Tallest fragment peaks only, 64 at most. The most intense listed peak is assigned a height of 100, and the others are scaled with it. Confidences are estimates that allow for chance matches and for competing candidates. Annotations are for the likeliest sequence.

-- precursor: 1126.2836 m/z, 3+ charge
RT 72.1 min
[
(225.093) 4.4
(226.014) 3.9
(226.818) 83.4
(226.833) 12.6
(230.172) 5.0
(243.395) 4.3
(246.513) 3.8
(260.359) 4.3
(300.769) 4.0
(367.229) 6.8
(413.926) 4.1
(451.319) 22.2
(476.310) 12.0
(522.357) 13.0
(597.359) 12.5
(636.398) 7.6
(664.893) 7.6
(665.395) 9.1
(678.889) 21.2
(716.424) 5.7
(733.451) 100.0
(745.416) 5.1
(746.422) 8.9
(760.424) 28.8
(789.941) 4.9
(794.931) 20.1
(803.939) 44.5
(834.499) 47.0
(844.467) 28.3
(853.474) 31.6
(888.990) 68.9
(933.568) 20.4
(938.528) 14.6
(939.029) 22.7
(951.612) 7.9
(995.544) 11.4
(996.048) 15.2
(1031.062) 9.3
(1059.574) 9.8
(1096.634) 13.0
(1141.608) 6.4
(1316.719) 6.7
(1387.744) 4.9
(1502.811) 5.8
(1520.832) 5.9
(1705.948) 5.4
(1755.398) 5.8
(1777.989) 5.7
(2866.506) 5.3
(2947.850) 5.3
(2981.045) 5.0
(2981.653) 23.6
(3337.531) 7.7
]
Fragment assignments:
| m/z | ion |
|---|---|
| 451.32 | y1 |
| 522.36 | y2 |
| 636.40 | y3 |
| 733.45 | y4 |
| 367.23 | y4++ |
| 834.50 | y5 |
| 933.57 | y6 |
| 1096.63 | y7 |
| 1316.72 | y9 |
| 1387.74 | y10 |
| 951.61 | b3 |
| 476.31 | b3++ |
| 597.36 | b5++ |
| 678.89 | b6++ |
| 760.42 | b7++ |
| 803.94 | b8++ |
| 1705.95 | b9 |
| 853.47 | b9++ |
| 888.99 | b10++ |
| 938.53 | b11++ |
| 995.54 | b12++ |
| 1031.06 | b13++ |
| 1059.57 | b14++ |
| 716.42 | y4-NH3 |
| 1502.81 | b7-NH3 |
| 794.93 | b8-H2O++ |
| 844.47 | b9-H2O++ |
| 939.03 | b11++ iso1 |
| 996.05 | b12++ iso1 |
Best candidate: [+304.2071]-VK[+304.2071]DQNYYSVAVNAGYYVTPNAK[+304.2071], 0.99
Mods: a TMTpro tag on the N-terminus, a TMTpro tag on K2 and a TMTpro tag on K22
Neutral mass: 3375.829 Da
Order taken from the database: V1-D3, Q4-N5

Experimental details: Proteins were cut into peptides with trypsin. The mass spectrometer was Orbitrap Fusion Lumos.